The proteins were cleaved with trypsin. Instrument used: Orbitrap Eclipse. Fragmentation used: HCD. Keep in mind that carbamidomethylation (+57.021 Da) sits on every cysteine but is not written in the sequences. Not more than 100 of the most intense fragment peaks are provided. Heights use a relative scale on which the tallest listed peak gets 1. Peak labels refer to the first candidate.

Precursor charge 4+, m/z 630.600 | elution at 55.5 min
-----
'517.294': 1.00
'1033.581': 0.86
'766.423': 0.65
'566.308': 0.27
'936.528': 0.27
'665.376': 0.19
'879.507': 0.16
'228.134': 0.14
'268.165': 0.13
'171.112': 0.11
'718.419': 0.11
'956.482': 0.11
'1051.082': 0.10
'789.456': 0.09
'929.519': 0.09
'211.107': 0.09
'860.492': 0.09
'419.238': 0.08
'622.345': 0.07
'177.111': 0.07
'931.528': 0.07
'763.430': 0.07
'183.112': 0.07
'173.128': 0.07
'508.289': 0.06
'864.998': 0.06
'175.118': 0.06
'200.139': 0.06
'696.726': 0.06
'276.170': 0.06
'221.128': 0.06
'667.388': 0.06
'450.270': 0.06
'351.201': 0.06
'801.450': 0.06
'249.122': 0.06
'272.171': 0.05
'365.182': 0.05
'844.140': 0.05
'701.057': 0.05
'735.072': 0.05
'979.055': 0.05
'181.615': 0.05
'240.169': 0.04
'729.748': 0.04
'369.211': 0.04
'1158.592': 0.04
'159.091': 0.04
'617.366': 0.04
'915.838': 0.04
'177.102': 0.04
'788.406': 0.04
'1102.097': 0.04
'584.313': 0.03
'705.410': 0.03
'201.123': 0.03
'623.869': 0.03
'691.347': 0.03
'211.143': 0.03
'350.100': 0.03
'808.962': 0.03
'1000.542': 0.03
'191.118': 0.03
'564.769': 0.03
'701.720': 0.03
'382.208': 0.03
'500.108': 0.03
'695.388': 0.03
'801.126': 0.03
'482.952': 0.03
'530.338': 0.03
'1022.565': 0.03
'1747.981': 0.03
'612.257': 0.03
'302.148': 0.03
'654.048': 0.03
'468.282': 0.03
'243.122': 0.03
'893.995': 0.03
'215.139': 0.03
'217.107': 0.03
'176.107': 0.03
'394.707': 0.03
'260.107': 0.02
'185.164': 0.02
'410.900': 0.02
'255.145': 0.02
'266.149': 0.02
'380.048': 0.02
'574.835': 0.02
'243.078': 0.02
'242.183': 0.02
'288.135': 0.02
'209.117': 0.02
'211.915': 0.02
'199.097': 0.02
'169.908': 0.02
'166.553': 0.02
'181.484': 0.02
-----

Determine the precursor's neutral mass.
2518.371 Da, i.e. (m/z − 1.00728) × 4.

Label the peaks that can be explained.
- y1 +R, 175.12
- y4 +NLK, 530.34
- y5 +S, 617.37
- y6 +T, 718.42
- y7 +A, 789.46
- y8 +A, 860.49
- y9 +A, 931.53
- y16++, 865.00
- y17++ +E, 929.52
- y18++ +V, 979.06
- y19++ +S, 1022.57
- y20++ +G, 1051.08
- y20+++, 701.06
- b2 +VA, 171.11
- b13++, 665.38
- y3-NH3++, 200.14
- y6-NH3++, 351.20

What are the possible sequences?
VAFTGSVEIGRIVMQAAATSNLKR
How sure: 99%
Likely also present: LNPGITVFFPR, charge 2, m/z 630.86; its peaks: b2 228.13, y2 272.17, b4 382.21, y3 419.24, y4 566.31, y6 766.42, y7 879.51, y8 936.53, y9 1033.58